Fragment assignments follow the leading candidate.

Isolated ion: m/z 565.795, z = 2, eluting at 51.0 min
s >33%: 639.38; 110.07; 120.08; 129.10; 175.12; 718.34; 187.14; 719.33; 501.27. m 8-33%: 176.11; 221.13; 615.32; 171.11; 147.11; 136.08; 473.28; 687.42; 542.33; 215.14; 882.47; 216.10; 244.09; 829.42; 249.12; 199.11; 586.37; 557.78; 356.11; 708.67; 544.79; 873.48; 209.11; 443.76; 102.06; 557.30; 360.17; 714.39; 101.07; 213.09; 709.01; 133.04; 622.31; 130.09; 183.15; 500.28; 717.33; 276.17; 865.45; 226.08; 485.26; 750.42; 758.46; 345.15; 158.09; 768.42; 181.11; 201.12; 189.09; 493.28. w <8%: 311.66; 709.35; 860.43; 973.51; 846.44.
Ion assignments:
147.11	y1 +K
542.33	y5
639.38	y6 +P
768.42	y7 +E
882.47	y8 +N
249.12	b2 +FT
129.10	y1-H2O
130.09	y1-NH3
750.42	y7-H2O
865.45	y8-NH3
345.15	b3-H2O
221.13	a2
493.28	internal PPQGI
101.07	immonium Q
102.06	immonium E
120.08	immonium F
Peptide call: FTNEPPQGIK
Confidence: 99%
PTMs: none; Molecular formula: C51H79N13O16; Monoisotopic mass: 1129.5768 Da; Bond coverage: 5 of 9; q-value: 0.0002; Observed mass: 1129.575 Da; Residues whose order the peaks leave open: F1-T2, P6-I9

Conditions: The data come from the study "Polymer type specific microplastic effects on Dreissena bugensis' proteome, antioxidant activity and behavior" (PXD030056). This one is from Dreissena rostriformis bugensis. Sample details: material: digestive gland. Proteins were cut into peptides with trypsin. Recorded on Q Exactive HF-X.